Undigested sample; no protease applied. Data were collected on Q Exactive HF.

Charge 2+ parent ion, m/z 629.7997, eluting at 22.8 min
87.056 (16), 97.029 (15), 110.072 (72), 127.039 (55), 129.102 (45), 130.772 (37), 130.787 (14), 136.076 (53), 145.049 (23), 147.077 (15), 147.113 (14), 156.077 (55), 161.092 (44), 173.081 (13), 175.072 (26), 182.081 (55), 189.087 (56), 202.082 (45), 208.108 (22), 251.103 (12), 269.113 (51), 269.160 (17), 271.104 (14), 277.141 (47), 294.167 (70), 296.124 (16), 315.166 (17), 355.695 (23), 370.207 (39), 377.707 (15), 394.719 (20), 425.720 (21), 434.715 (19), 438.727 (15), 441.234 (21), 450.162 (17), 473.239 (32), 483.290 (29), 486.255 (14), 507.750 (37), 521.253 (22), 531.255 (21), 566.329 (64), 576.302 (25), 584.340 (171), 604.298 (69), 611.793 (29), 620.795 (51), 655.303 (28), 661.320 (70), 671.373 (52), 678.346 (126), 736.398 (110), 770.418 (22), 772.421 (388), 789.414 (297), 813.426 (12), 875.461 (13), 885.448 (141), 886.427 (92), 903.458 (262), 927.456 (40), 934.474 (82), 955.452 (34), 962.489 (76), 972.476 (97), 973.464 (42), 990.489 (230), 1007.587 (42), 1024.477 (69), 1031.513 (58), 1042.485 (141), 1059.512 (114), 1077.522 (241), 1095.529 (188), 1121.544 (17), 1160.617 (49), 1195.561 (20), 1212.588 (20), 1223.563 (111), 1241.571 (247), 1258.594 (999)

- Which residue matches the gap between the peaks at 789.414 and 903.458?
  Observed 114.044, residue mass 114.043, matched to asparagine (N).

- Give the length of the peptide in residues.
  It has 10 residues.

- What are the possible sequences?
  HRFYGKNSSY
Match probability: 0.99

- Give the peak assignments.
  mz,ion
1258.594,prec
789.414,b6
903.458,b7
1077.522,b9
990.489,b8
885.448,b7-H2O
1059.512,b9-H2O
972.476,b8-H2O
886.427,b7-NH3
962.489,a8
110.072,immonium H
294.167,b2
661.320,b5
604.298,b4
182.081,y1
136.076,immonium Y
269.113,y2
620.795,prec-H2O++
277.141,b2-NH3
973.464,b8-NH3
655.303,y6
576.302,a4
441.234,b3
1121.544,y9
87.056,immonium N
875.461,a7
251.103,y2-H2O

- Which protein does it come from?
  Ras GTPase-activating protein-binding protein 1 (G3BP1, Q13283), residues 31 to 40.

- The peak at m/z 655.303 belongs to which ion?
  The peak at m/z 655.303 is y6: the last 6 residues (GKNSSY), charge 1+.

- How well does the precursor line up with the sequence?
  Calculation gives m/z 629.8018, hence an error of -3.4 ppm.